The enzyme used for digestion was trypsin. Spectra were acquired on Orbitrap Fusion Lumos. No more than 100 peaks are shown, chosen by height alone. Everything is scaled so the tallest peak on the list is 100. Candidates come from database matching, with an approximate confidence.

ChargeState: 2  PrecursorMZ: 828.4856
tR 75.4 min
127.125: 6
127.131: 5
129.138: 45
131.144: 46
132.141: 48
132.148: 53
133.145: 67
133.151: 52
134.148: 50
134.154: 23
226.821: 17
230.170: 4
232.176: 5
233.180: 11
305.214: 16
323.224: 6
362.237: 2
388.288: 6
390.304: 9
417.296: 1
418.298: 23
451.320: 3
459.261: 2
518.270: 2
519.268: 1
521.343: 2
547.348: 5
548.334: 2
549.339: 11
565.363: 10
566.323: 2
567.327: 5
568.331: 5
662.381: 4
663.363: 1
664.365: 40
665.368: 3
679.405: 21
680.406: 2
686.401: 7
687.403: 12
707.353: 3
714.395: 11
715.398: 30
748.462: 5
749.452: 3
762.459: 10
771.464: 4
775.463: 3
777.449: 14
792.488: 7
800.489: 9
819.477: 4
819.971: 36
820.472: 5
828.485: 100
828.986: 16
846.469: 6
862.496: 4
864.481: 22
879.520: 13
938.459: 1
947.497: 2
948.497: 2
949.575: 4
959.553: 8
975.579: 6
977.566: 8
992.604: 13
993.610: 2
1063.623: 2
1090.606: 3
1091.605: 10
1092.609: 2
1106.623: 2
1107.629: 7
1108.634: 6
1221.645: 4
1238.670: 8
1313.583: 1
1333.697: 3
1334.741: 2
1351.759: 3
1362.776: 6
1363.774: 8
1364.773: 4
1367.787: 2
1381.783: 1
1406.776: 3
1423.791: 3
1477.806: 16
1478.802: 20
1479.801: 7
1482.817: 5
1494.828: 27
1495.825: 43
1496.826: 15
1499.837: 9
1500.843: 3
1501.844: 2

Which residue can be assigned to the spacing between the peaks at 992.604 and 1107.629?
Gap of 115.025 observed, consistent with residue mass 115.027 for aspartate (D).

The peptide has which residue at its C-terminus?
Asparagine (N)

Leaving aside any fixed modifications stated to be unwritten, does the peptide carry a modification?
Yes. The peptide carries the following: a TMTpro tag on the N-terminus and a TMTpro tag on K8.

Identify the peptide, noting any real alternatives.
[+304.2071]-LMDLSINK[+304.2071]N - firm

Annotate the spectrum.
828.49: precursor^2+; 133.15: reporter ion; 132.15: reporter ion; 133.15: reporter ion; 134.15: reporter ion; 132.14: reporter ion; 131.14: reporter ion; 129.14: reporter ion; 664.37: b3; 819.97: precursor-NH3^2+; 134.15: reporter ion; 418.30: b1; 864.48: b5; 679.41: y3; 828.99: precursor^2+ iso1; 305.21: cleaved tag; 777.45: b4; 879.52: y5; 992.60: y6; 549.34: b2; 762.46: b8^2+; 565.36: y2; 1091.61: b7; 390.30: a1; 959.55: b6-H2O; 977.57: b6; 1238.67: y8; 792.49: y4; 1107.63: y7; 975.58: y6-NH3; 1108.63: y7 iso1; 127.13: reporter ion; 846.47: b5-H2O; 547.35: y2-H2O; 820.47: precursor-NH3^2+ iso1; 127.13: reporter ion; 662.38: y3-NH3; 819.48: precursor-H2O^2+; 862.50: y5-NH3; 949.58: a6; 1221.65: y8-NH3; 1090.61: y7-NH3; 665.37: b3 iso1; 749.45: a4; 775.46: y4-NH3; 1092.61: b7 iso1; 993.61: y6 iso1; 548.33: y2-NH3; 521.34: a2; 680.41: y3 iso1

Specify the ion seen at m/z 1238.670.
m/z 1238.670 is assigned as y8, that is, the last 8 residues (MDLSINKN), charge 1+.

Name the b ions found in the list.
b1, b2, b3, b4, b5, b6, b7 and b8.

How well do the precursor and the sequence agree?
Calculated m/z 828.4859 implies an error of -0.4 ppm.

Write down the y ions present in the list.
y2, y3, y4, y5, y6, y7 and y8.